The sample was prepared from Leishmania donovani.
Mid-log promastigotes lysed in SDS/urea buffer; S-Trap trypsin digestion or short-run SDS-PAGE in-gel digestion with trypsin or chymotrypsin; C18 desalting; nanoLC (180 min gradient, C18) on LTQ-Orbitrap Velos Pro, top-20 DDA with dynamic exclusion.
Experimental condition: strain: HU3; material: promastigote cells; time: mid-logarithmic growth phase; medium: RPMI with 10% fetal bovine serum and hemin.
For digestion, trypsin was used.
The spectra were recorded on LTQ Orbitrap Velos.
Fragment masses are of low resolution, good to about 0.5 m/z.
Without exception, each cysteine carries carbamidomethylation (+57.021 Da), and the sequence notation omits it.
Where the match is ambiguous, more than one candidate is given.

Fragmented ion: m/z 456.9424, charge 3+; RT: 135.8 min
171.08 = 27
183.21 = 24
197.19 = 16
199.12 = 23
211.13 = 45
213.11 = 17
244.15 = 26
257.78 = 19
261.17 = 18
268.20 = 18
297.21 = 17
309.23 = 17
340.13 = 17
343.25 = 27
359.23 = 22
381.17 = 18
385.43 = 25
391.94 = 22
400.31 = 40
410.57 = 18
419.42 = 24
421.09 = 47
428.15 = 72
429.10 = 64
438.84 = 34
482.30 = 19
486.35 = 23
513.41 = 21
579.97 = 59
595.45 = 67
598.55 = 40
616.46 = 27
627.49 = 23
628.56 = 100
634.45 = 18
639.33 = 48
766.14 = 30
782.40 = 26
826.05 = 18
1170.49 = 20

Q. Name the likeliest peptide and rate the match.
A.
* IPGLVDFNIRPK (firm, 99%)

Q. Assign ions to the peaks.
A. 183.21 (a2), 211.13 (b2), 244.15 (y2), 268.20 (b3), 297.21 (y7 3+), 381.17 (b4 or y10-H2O 3+), 400.31 (y3), 419.42 (y11 3+), 513.41 (y4), 579.97 (y10 2+), 595.45 (b6), 627.49 (y5), 628.56 (y11 2+)